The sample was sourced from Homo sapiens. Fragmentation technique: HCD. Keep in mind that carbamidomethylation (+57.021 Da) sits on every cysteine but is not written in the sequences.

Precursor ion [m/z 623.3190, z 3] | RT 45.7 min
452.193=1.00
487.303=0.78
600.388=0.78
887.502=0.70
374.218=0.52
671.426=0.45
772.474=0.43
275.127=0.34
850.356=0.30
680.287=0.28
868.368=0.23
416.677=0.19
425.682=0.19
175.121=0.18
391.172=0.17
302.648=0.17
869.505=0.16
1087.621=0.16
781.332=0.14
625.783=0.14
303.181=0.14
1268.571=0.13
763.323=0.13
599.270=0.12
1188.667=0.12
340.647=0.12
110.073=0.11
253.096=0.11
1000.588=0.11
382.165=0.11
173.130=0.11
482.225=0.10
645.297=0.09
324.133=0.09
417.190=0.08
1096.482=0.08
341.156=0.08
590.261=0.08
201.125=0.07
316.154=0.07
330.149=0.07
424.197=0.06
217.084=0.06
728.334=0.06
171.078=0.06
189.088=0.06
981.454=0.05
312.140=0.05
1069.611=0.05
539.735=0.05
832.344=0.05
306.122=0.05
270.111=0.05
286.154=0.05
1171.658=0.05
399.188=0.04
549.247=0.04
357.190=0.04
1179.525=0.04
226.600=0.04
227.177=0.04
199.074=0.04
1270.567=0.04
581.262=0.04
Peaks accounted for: y1 +R 175.12; y2 +Q 303.18; y3 +A 374.22; y4 +L 487.30; y5 +I 600.39; y6 +A 671.43; y7 +T 772.47; y8 +D 887.50; y9 +L 1000.59; y10 +S 1087.62; y11 +T 1188.67; b2 +HD 253.10; b3 +A 324.13; b4 +Q 452.19; b4++ 226.60; b5 +P 549.25; b5++ 275.13; b6 +M 680.29; b6++ 340.65; b7 +T 781.33; b7++ 391.17; b8 +S 868.37; b9 +L 981.45; b10 +D 1096.48; b11++ +T 599.27; b12 +A 1268.57; y2-NH3 286.15; y3-NH3 357.19; y10-H2O 1069.61; b3-H2O 306.12; b7-H2O 763.32; b7-H2O++ 382.17; b8-H2O 850.36; b8-H2O++ 425.68; b9-H2O++ 482.23; b10-H2O++ 539.74; b11-H2O 1179.53; b11-H2O++ 590.26; b12-H2O++ 625.78; a4 424.20; int(TS-H2O) 171.08; int(SL-CO) 173.13; int(TS) 189.09; int(DT-H2O) 199.07; int(SL) 201.13; int(DT) 217.08; int(IL) 227.18; int(PMT-H2O) 312.14; int(SLD) 316.15; int(PMT) 330.15; int(PMTSLD) 645.30; immonium H 110.07
Top candidate: HDAQPMTSLDTAILAQR
Certainty: 99%
Formula: C78H130N24O27S | Monoisotopic mass: 1866.9258 Da | Backbone bonds with an ion: 15 of 16 | Protein: Serine/threonine-protein kinase 40 (STK40, Q8N2I9) | Location: 415-431 | Species: Homo sapiens | Stretches of unproven order: H1-D2